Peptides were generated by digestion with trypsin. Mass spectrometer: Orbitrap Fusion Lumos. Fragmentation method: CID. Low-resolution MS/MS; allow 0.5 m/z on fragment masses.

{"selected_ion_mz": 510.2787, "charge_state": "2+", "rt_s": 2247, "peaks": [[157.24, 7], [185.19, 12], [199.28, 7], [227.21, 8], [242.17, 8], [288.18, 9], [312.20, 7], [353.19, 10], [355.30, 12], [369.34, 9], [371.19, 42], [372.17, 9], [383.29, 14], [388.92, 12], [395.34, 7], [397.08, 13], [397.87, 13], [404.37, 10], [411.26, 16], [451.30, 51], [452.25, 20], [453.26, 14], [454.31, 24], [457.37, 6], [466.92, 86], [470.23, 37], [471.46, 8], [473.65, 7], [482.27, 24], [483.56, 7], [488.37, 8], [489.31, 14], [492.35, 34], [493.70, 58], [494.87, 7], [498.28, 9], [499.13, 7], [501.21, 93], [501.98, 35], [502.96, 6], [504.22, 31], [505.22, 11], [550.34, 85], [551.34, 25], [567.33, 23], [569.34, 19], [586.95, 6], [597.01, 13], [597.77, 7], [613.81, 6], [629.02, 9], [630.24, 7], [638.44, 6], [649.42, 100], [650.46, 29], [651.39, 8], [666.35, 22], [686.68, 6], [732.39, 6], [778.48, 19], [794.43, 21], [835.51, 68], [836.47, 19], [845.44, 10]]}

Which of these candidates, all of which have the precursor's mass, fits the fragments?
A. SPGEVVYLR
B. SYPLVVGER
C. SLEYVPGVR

Candidate A. For the b and y ions, the match counts are 14 for A, 2 for B and 3 for C.

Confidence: confident
Peak identities:
* 185.19 = b2
* 242.17 = b3
* 288.18 = y2
* 353.19 = b4-H2O
* 371.19 = b4
* 372.17 = b4 iso1
* 451.30 = y3
* 466.92 = y8(2+)
* 470.23 = b5
* 501.21 = precursor-H2O(2+)
* 550.34 = y4
* 569.34 = b6
* 649.42 = y5
* 650.46 = y5 iso1
* 732.39 = b7
* 778.48 = y6
* 835.51 = y7
* 836.47 = y7 iso1
* 845.44 = b8